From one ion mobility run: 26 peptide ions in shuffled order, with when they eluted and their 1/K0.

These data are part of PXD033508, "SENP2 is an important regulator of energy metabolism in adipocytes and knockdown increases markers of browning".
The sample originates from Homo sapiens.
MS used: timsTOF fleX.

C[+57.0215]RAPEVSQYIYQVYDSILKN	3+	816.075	78.5	0.917
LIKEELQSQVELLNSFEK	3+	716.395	57.0	0.869
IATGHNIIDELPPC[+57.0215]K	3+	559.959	29.3	0.759
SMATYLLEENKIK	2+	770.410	39.2	1.038
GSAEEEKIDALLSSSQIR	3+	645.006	48.2	0.902
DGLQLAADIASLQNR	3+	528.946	61.9	0.769
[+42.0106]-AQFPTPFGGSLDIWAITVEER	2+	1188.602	81.1	1.255
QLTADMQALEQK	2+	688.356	28.9	0.958
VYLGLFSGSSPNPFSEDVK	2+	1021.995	67.2	1.168
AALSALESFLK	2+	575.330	67.3	0.869
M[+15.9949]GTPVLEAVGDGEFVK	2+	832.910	45.6	1.040
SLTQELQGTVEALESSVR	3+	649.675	79.8	0.902
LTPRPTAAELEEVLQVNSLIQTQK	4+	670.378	65.4	0.876
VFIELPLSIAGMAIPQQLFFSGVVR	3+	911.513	81.0	1.013
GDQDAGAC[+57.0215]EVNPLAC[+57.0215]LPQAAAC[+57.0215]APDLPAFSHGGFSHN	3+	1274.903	65.4	1.103
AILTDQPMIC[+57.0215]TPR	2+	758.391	33.9	1.016
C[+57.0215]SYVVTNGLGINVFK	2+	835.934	53.6	1.064
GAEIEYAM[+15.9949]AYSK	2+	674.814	19.1	0.938
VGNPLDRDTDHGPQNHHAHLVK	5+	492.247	6.1	0.787
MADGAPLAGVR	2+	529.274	16.7	0.830
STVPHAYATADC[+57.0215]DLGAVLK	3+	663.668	37.3	0.865
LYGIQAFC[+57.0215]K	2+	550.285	37.1	0.861
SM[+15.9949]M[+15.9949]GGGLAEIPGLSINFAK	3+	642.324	60.6	0.900
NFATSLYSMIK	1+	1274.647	67.7	1.539
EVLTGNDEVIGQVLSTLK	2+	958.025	75.6	1.129
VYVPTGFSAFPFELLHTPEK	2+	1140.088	78.1	1.241